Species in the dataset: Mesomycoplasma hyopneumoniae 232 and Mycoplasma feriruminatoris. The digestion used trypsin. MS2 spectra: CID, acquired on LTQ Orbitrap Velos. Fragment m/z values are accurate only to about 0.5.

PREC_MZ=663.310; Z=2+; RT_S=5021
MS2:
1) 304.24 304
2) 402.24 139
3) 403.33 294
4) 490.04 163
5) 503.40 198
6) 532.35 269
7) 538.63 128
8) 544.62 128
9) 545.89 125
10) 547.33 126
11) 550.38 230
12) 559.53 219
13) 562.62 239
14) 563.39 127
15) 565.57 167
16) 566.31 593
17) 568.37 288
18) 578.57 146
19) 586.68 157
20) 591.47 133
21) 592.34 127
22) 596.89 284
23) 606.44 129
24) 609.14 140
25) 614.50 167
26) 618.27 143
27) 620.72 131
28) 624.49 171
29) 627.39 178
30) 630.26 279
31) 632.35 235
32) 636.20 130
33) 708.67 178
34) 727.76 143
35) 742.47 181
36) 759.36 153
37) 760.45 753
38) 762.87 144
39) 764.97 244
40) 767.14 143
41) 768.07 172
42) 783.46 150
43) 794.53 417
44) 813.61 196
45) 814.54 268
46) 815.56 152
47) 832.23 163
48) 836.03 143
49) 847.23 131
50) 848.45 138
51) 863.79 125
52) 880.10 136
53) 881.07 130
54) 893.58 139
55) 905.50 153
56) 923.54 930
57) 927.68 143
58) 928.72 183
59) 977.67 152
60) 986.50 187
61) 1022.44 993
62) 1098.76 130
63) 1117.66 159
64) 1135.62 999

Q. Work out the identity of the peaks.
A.
304.24 → y3+ +IGD
566.31 → y5+ +YV
794.53 → y7+ +DL
923.54 → y8+ +E
532.35 → b5+
760.45 → b7+ +DL
1022.44 → b9+ +YV
1135.62 → b10+ +I
742.47 → b7-H2O+
1117.66 → b10-H2O+
403.33 → y4+ or b4+
905.50 → b8-H2O+ or y8-H2O+

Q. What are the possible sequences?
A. SLSDEDLYVIGD
Probability: 0.99